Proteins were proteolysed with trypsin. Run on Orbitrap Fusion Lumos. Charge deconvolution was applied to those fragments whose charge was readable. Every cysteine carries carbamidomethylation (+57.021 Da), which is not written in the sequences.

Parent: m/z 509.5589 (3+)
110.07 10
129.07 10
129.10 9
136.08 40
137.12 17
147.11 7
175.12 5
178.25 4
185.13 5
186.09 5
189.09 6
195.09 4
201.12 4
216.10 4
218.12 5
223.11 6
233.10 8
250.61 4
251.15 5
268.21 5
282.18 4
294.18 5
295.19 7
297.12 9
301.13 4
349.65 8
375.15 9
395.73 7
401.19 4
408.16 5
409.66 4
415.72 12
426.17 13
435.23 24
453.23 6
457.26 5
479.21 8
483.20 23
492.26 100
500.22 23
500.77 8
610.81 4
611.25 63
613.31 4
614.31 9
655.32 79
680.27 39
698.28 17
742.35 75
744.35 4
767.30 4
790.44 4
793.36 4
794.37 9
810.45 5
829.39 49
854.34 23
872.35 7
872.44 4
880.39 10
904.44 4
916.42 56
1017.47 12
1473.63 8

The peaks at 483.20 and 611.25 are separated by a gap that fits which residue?
The separation is 128.05, consistent with glutamine (Q) at residue mass 128.06.

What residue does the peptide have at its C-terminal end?
That is arginine (R).

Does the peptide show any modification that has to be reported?
No, none.

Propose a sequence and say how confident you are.
HGSGSGQSSSYGPYR 0.99

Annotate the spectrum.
{"110.07": "imm H", "136.08": "imm Y", "175.12": "y1", "186.09": "GQ internal", "195.09": "b2", "216.10": "QS internal", "218.12": "y3^2+", "233.10": "b6-H2O^2+", "297.12": "b7-H2O^2+", "349.65": "b8^2+", "408.16": "b5-H2O", "426.17": "b5", "435.23": "y3", "483.20": "b6", "492.26": "y4", "611.25": "b7", "655.32": "y5", "680.27": "b8-H2O", "698.28": "b8", "742.35": "y6", "767.30": "b9-H2O", "829.39": "y7", "854.34": "b10-H2O", "872.35": "b10", "916.42": "y8"}

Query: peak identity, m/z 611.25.
Identity of m/z 611.25: b7 - the first 7 residues (HGSGSGQ), charge 1+.

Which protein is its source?
Hornerin (HRNR, Q86YZ3), residues 1014 to 1028.

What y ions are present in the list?
y1, y3, y4, y5, y6, y7 and y8.